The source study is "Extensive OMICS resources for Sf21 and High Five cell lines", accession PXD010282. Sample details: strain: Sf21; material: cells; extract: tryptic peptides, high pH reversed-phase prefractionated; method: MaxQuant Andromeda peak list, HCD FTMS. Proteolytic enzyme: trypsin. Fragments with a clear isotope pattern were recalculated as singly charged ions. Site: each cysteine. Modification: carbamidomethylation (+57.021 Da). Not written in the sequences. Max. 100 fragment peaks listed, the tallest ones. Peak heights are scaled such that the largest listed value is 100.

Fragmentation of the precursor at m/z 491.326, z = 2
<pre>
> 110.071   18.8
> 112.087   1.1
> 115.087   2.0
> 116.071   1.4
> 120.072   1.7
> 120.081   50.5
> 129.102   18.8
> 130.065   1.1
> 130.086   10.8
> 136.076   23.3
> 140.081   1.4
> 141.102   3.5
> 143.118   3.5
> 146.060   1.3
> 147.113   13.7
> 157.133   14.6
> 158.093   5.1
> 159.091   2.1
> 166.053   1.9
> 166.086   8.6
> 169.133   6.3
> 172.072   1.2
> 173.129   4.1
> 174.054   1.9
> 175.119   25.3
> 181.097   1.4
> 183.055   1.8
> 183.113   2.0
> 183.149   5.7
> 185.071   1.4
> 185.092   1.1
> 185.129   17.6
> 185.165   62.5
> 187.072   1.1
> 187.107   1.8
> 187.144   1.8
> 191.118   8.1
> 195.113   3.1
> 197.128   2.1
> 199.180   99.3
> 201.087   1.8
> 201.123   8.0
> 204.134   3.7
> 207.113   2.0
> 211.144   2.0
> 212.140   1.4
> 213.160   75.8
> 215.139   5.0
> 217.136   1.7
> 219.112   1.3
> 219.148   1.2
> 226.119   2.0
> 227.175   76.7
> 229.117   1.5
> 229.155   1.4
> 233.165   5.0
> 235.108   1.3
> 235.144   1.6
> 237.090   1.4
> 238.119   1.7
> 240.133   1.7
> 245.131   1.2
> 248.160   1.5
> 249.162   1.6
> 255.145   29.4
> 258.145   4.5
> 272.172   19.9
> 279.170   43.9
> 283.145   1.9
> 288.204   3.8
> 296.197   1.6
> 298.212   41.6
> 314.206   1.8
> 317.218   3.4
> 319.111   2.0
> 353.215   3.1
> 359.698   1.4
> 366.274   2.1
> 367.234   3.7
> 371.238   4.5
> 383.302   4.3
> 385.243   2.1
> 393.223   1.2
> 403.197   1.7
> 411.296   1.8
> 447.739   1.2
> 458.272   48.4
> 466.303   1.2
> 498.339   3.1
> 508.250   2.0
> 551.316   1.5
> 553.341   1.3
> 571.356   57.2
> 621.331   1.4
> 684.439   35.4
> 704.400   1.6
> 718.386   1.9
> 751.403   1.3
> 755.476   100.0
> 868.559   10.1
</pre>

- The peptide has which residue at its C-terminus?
  Arginine, written R.

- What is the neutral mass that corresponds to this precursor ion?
  980.637 Da, i.e. (m/z − 1.00728) × 2.

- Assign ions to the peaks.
  y1 +R 175.119
y2 +P 272.172
y3 +V 371.238
y4 +S 458.272
y5 +L 571.356
y6 +L 684.439
y7 +A 755.476
y8 +L 868.559
b2 +LL 227.175
b3 +A 298.212
b4 +L 411.296
y1-17 158.093
y2-17 255.145
y5-18 553.341
a2 199.180
a4 383.302
internal LA-28 157.133
internal VP-28 169.133
internal LS-28 173.129
internal LS-18 183.113
internal LA 185.129
internal SV 187.107
internal VP 197.128
internal LS 201.123
internal LLS-18 296.197
internal LLS 314.206
internal ALLS 385.243
imm(R-17) 112.087

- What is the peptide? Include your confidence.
  LLALLSVPR
Confidence in the match: 0.99

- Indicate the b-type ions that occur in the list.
  b2, b3 and b4.

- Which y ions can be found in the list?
  y1, y2, y3, y4, y5, y6, y7 and y8.

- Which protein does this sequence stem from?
  Condensin complex subunit 3 isoform X1 (LOC118274883, A0A9R0DT66, Spodoptera frugiperda), residues 858 to 866.

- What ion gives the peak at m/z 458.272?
  For m/z 458.272, the assignment is y4: the last 4 residues (SVPR), charge 1+.